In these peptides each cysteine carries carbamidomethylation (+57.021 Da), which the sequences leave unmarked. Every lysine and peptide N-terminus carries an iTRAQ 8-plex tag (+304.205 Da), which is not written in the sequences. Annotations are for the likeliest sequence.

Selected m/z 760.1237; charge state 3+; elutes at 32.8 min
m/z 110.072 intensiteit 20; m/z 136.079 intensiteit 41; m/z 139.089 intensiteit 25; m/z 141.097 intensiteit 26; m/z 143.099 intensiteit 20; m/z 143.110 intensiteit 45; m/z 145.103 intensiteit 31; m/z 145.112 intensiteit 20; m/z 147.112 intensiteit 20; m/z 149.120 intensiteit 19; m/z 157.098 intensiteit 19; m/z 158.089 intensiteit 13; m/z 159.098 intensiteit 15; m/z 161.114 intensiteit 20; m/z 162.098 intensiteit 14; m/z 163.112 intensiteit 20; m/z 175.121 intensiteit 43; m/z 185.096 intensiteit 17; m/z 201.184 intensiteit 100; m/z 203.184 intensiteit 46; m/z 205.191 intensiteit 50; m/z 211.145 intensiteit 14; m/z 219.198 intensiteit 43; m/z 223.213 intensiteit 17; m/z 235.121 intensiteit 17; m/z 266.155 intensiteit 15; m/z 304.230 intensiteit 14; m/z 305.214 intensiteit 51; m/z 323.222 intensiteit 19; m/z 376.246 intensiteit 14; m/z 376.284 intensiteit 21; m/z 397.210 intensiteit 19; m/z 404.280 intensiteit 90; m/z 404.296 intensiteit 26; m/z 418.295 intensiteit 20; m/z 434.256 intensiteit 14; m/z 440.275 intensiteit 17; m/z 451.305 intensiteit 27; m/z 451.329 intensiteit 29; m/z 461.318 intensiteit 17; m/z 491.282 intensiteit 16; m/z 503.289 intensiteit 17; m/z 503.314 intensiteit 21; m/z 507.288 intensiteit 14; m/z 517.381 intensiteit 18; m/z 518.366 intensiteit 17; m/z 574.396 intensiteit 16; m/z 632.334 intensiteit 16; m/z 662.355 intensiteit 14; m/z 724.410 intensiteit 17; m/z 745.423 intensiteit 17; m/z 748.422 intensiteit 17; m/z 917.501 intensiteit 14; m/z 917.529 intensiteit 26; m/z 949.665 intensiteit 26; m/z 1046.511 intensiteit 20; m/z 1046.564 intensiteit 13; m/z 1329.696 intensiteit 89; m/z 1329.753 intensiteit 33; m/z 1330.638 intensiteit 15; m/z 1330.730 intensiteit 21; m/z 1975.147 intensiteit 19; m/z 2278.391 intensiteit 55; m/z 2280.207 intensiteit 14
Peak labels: y1 = 175.121; y4 = 503.289; y5 = 632.334; y6 = 745.423; y8 = 917.501; y12 = 1329.696; b1 = 404.280; b3 = 949.665; a1 = 376.284; cleaved tag = 305.214
Candidates:
#1 VIKPSVEATLESIQR, 0.99
PTMs: only the fixed ones | Explained intensity: 23% | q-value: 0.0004 | From protein: Rho-GAP domain-containing protein (FAM13A, A0ABI7Z0S8) | Location: 795-809 | Observed mass: 2277.349 Da | Residues whose order the peaks leave open: I2-K3, P4-E7, A8-T9, S12-Q14

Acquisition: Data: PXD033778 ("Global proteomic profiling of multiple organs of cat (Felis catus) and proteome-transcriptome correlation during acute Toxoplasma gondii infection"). Taxonomy: Felis catus. Sample details: time: 7 days post-infection. Digestion protease: trypsin. Instrument = TripleTOF 5600.